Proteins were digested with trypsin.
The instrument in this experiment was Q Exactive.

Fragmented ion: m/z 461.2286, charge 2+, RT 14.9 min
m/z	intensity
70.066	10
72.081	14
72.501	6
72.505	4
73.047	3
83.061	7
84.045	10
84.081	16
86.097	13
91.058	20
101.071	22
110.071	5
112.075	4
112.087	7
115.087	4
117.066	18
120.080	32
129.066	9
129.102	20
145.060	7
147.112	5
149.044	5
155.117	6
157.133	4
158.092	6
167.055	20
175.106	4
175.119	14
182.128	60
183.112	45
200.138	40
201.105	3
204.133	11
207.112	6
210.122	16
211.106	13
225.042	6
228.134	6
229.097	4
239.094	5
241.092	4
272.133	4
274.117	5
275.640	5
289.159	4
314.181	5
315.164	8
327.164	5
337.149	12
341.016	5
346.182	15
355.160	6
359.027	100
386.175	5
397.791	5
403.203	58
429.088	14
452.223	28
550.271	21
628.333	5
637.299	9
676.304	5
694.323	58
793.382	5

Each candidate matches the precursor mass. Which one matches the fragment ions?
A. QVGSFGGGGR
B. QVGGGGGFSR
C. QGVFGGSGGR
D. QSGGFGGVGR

A.

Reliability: 99%
Matched peaks: 175.12 (y1), 289.16 (y3), 346.18 (y4), 403.20 (y5), 550.27 (y6), 275.64 (y6++), 637.30 (y7), 694.32 (y8), 793.38 (y9), 228.13 (b2), 158.09 (y1-NH3), 272.13 (y3-NH3), 386.18 (y5-NH3), 676.30 (y8-H2O), 210.12 (b2-H2O), 211.11 (b2-NH3), 355.16 (b4-NH3), 101.07 (a1), 200.14 (a2), 452.22 (p-H2O++), 117.07 (int GS-CO), 145.06 (int GS), 72.08 (imm V), 84.05 (imm Q-NH3), 112.09 (imm R-NH3), 120.08 (imm F)